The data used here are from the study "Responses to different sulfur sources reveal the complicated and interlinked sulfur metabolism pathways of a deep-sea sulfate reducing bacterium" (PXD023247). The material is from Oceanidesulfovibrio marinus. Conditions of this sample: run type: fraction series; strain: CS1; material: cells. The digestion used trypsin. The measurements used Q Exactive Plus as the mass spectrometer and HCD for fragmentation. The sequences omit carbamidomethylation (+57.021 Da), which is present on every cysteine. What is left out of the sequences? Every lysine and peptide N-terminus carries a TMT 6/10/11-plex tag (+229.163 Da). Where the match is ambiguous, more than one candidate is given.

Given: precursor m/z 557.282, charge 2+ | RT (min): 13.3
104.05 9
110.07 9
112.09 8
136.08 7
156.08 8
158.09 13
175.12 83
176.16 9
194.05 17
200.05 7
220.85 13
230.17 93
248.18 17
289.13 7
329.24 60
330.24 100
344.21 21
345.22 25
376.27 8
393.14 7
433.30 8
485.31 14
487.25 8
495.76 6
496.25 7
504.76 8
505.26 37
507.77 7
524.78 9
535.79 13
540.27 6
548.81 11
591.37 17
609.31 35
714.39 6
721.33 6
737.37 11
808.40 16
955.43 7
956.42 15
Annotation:
175.12: y1
505.26: y4
721.33: y6
609.31: b3
737.37: b4
808.40: b5
158.09: y1-17
289.13: y2-17
487.25: y4-18
104.05: Imm-M
112.09: Imm-R-17
136.08: Imm-Y
230.17: tag ion
Matches:
#1 YTDQAMR, 99%
Modifications: only the fixed ones; Calculated mass: 1112.5487 Da; Matched intensity: 43%; Bond coverage: 5 of 6; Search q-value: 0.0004; Neutral mass: 1112.549 Da; Order not shown by the fragments: T2-D3